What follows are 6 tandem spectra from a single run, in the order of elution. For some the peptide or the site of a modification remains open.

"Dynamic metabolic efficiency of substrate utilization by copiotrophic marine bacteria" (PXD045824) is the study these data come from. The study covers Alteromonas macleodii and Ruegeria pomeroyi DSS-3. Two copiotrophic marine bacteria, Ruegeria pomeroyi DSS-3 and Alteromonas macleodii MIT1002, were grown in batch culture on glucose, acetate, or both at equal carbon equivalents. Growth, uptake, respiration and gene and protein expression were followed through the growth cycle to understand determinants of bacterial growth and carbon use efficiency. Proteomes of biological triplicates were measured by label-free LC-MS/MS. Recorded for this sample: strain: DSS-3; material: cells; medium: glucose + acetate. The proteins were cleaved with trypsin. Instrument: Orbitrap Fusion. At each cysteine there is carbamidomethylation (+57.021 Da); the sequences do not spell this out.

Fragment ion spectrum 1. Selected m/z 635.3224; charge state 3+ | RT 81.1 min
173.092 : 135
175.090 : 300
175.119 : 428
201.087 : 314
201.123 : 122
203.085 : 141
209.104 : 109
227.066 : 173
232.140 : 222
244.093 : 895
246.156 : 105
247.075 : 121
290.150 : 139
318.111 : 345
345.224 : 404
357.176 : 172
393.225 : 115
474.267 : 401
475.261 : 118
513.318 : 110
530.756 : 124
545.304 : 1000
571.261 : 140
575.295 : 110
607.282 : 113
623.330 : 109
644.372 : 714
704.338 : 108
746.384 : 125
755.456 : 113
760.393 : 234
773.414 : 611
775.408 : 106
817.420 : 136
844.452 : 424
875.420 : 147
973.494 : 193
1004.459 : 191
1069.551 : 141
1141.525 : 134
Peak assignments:
173.092,EA-CO internal
175.119,y1
201.087,EA internal
227.066,b2-NH3
232.140,y2
244.093,b2
345.224,y3
357.176,b3
474.267,y4
530.756,b9^2+
545.304,y5
644.372,y6
746.384,b6
773.414,y7
844.452,y8
973.494,y9
Best match: DQIKNFGQEAEVAEIGR
Certainty: very strong, 99%
Probably mixed in: MADMLEAHEDHMVFAR (3+, m/z 634.95): b2 203.085, y2 246.156, b3 318.111, y3 393.225, y5 623.330, y6 760.393, y7 875.420, y8 1004.459, y9 1141.525

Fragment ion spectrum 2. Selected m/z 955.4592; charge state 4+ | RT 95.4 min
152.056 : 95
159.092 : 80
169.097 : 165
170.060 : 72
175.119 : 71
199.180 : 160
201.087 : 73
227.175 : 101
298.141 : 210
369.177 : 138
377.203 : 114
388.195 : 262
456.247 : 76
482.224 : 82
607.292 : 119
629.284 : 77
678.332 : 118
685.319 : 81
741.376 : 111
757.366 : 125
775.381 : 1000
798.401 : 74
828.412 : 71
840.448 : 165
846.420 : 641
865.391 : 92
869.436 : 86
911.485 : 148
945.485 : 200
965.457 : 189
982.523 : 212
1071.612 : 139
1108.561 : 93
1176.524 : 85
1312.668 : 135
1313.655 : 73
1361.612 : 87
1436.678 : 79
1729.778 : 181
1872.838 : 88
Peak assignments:
169.097,AP internal
199.180,a2
201.087,AE internal
227.175,b2
298.141,PAE internal
369.177,APAE internal
377.203,y3
388.195,y7^2+
607.292,y5
678.332,y6
741.376,b7
757.366,y7-H2O
775.381,y7
828.412,y8-H2O
840.448,b8
846.420,y8
911.485,b9
945.485,y9
982.523,b10
1108.561,y10
1361.612,y25-H2O^2+
Best match: LIAEADQVAAPAEAGQSFDRPELDTDYVAPATETEK
Certainty: strong, 90%

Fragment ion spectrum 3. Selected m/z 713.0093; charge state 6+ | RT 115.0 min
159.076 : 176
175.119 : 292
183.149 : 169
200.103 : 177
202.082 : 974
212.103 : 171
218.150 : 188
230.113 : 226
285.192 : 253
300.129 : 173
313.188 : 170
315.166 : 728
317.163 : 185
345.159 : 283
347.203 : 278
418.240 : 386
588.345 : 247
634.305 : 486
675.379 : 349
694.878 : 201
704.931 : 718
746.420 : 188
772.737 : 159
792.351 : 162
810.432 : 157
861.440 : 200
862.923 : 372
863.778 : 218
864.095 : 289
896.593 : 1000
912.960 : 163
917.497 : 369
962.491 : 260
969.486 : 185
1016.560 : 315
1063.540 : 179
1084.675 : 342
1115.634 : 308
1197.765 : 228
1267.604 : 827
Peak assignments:
175.119,y1
200.103,AGA internal
300.129,b3
313.188,LAGA internal
315.166,NIS internal
347.203,y3
418.240,y4
588.345,y6
675.379,y7
746.420,y8
792.351,b7
861.440,y9
962.491,y10
1063.540,y11
Best match: ANNISYEPVPIETNAEAQQQYLAGACDVYTTDASGLAATR
Certainty: strong, 90%

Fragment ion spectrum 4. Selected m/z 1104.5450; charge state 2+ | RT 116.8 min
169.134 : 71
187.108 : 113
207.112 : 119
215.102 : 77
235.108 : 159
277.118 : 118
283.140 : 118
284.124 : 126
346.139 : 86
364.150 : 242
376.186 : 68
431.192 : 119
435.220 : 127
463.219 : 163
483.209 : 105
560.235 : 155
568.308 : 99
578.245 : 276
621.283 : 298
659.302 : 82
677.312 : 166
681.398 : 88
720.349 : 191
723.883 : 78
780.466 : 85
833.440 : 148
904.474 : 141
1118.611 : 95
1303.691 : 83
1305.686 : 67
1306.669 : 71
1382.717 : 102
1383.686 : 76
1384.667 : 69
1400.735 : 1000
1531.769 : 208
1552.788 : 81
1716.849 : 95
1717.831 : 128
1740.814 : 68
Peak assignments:
187.108,a2
207.112,SF-CO internal
215.102,b2
235.108,SF internal
277.118,FE internal
283.140,PGQ internal
284.124,b3-H2O
346.139,SFE-H2O internal
364.150,SFE internal
376.186,FEV internal
431.192,b4-H2O
435.220,y5
463.219,VSFE internal
560.235,b5-H2O
568.308,PGQTLA internal
578.245,b5
621.283,y7
659.302,b6-H2O
677.312,b6
720.349,y8
833.440,y9
904.474,y10
1118.611,y12
1303.691,y14
1382.717,y15-H2O
1400.735,y15
1531.769,y16
Best match: DVSFEVMPGQTLALVGESGSGK
Certainty: very strong, 99%

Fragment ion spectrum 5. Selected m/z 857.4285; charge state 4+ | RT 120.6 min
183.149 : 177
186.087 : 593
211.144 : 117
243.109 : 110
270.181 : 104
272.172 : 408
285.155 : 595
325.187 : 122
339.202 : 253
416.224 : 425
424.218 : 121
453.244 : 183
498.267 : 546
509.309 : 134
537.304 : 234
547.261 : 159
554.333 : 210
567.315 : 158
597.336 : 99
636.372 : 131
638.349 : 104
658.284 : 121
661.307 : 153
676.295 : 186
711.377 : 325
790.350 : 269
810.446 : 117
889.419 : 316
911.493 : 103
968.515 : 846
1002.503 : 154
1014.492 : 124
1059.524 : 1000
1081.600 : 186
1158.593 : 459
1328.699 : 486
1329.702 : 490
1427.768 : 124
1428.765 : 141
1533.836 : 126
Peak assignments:
272.172,y2
325.187,PIN internal
339.202,PIQ internal
453.244,PINQ internal
498.267,y4
567.315,PIQVE internal
597.336,y5
638.349,PIQVEA internal
658.284,b7-H2O
676.295,b7
711.377,y6
810.446,y7
911.493,y8
968.515,y9
1014.492,b10
1081.600,y10
1533.836,y14
Best match: ASGSMLEPIQVEAYGQMTPINQIGTVNVPEPR
Certainty: strong, 90%

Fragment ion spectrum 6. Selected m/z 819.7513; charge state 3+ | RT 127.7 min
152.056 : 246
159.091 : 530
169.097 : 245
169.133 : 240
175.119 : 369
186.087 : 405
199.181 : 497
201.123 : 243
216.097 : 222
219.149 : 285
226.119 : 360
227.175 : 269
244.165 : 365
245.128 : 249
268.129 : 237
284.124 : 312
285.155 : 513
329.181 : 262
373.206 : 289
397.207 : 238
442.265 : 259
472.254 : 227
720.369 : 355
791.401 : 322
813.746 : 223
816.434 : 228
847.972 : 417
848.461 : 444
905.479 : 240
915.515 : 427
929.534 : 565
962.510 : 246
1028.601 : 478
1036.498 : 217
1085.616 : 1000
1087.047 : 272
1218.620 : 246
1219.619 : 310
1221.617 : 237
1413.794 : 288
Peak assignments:
186.087,b2
268.129,b3-NH3
285.155,b3
813.746,precursor-H2O^3+
847.972,y15^2+
905.479,y16^2+
1087.047,y19^2+
Best match: QGVFSEDPFHVLDRDGVGELLK
Certainty: weak, 60%